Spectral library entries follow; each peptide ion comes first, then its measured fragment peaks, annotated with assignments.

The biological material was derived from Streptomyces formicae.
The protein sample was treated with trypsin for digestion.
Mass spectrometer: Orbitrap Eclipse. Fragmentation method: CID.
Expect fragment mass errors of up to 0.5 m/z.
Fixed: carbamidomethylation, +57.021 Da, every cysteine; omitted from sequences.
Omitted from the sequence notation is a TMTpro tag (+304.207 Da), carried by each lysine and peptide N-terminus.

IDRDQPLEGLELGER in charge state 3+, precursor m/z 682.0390
{402.7, 257} "b4++"
{474.2, 486} "y4"
{533.3, 115} "b2"
{560.3, 194}
{561.3, 151}
{591.3, 134}
{591.7, 310}
{636.4, 317} "b8++"
{636.8, 114}
{649.3, 114}
{664.5, 247}
{672.7, 122}
{721.4, 146} "b10++"
{756.4, 243}
{756.8, 229} "y13++"
{773.3, 461} "y7"
{774.3, 123} "y7 iso1"
{785.9, 470} "b11++"
{786.3, 456}
{842.4, 170} "b12++"
{870.9, 122} "b13++"
{902.5, 157} "y8"
{915.5, 164} "b5-NH3"
{933.9, 184}
{935.4, 497} "b14++"
{935.9, 337}
{936.3, 137}
{941.9, 137}
{942.4, 600}
{942.9, 681}
{943.4, 369}
{944.0, 818}
{944.4, 809}
{944.9, 725}
{945.5, 999}
{946.0, 284}
{958.4, 103}
{1019.5, 161}
{1113.6, 114}
{1240.6, 156} "y11"
Confidence: firm

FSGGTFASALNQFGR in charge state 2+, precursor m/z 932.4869
{452.3, 199} "b1"
{573.3, 410}
{754.4, 172} "b5"
{763.3, 162}
{771.3, 146}
{858.4, 133}
{861.5, 219}
{892.4, 418} "y8"
{893.4, 231} "y8 iso1"
{901.5, 176} "b6"
{904.8, 258}
{910.4, 130}
{914.4, 140}
{923.5, 363} "p-H2O++"
{963.5, 199} "y9"
{972.5, 271} "b7"
{988.5, 410}
{1075.6, 162}
{1101.6, 131}
{1110.6, 228} "y10"
{1130.6, 227} "b9"
{1243.6, 138} "b10"
{1290.7, 234}
{1291.7, 429}
{1325.6, 285} "y13"
{1412.7, 747} "y14"
{1413.7, 151} "y14 iso1"
{1430.8, 217}
{1519.7, 191}
{1559.7, 141}
{1634.8, 416}
{1689.8, 138} "b14"
{1702.8, 234}
{1703.8, 783}
{1704.8, 324}
{1705.8, 366}
{1706.8, 963}
{1707.9, 754}
{1708.8, 999}
{1709.8, 789}
Confidence: firm